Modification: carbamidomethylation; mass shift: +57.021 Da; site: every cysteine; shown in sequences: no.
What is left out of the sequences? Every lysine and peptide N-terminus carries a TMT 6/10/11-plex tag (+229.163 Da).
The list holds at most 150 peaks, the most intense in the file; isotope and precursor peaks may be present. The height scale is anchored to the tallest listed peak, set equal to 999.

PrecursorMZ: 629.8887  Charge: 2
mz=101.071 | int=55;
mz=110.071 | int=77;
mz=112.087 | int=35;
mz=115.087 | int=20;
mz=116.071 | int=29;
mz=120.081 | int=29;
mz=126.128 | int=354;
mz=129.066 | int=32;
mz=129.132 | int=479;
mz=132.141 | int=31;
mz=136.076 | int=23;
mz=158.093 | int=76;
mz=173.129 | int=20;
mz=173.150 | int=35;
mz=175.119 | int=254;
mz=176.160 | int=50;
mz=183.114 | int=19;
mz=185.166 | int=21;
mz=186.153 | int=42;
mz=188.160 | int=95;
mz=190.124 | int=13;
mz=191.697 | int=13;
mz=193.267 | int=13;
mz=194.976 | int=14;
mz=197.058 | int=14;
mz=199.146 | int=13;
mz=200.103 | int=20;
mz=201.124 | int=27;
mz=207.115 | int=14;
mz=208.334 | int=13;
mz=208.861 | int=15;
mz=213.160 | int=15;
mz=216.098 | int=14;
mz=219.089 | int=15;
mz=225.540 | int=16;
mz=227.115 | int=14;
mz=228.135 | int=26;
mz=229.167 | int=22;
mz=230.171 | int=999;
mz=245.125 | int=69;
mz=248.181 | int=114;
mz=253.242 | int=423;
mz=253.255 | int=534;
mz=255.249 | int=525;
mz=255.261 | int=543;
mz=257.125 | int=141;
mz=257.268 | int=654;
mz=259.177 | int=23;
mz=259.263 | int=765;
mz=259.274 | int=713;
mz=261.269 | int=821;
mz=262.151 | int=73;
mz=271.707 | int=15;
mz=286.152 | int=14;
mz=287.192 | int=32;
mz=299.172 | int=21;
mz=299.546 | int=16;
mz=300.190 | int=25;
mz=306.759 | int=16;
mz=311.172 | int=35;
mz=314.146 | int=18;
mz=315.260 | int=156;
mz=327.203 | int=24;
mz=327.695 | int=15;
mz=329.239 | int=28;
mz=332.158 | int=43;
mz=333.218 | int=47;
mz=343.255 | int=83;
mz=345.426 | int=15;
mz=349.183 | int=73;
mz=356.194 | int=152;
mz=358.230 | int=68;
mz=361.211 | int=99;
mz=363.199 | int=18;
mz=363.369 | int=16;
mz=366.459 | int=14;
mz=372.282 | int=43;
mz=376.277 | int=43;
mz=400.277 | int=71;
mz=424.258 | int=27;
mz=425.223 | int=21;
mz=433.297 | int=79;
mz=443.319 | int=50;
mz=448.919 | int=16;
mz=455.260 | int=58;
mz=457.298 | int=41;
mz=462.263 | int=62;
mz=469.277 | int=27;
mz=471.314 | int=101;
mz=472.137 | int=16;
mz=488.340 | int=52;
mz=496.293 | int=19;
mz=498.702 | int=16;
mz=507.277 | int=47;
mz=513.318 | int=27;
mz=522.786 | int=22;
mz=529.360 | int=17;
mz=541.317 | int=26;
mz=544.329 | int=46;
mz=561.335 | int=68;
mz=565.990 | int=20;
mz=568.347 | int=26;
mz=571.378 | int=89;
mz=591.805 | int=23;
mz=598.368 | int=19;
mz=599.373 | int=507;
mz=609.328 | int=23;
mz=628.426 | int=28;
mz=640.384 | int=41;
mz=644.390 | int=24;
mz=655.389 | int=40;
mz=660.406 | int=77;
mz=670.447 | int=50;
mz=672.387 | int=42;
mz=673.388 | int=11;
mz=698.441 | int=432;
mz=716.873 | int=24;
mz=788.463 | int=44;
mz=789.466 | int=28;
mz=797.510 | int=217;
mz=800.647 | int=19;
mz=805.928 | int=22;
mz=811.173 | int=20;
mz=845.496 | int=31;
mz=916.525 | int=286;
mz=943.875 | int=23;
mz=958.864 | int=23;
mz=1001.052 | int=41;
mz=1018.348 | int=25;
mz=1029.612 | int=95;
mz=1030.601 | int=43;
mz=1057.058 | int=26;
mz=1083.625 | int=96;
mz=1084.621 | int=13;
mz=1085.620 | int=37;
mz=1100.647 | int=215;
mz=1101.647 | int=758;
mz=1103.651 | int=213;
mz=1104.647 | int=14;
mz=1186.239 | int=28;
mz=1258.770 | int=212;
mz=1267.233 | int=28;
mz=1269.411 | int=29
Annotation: imm(Q) (101.071), imm(R-NH3) (112.087), reporter ion (126.128), reporter ion (129.132), y(1)-NH3 (158.093), y(1) (175.119), cleaved tag (230.171), y(2)-NH3 (245.125), int. GAQ (257.125), y(2) (262.151), int. AQV (299.172), int. VIS (300.190), a(1) (315.260), int. QVV (327.203), y(3)-NH3 (332.158), b(1) (343.255), y(3) (349.183), int. GAQV (356.194), a(2) (372.282), b(2) (400.277), a(3) (443.319), y(4) (462.263), b(3) (471.314), y(5) (561.335), a(4) (571.378), b(4) (599.373), y(6) (660.406), a(5) (670.447), b(5) (698.441), y(7) (788.463), y(7) isotope (789.466), b(6) (797.510), y(9) (916.525), p (1258.770)
Putative peptide: LGAQVVISSR
Reliability: 99%
Formula: C52[13C]4H100N15[15N]O16 | Error: +1.6 ppm | Intensity explained: 37% | Backbone bonds with an ion: 9 of 9 | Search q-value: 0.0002 | Protein match: 2,4-dienoyl-CoA reductase, mitochondrial (MGAL_10B021734, A0A8B6EFJ6) | Species: Mytilus galloprovincialis | Residues the ladder does not order: none

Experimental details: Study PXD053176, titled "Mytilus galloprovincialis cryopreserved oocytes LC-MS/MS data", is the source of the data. Taxonomy: Mytilus galloprovincialis. The sample: material: oocytes; multiplexed conditions: seawater control, DMSO 1.5 M, ethylene glycol 1.5 M, each cryoprotectant with flash freezing or monitored slow freezing; fraction: 6. The proteins had been digested by trypsin. The experiment used LTQ Orbitrap Elite as its mass spectrometer.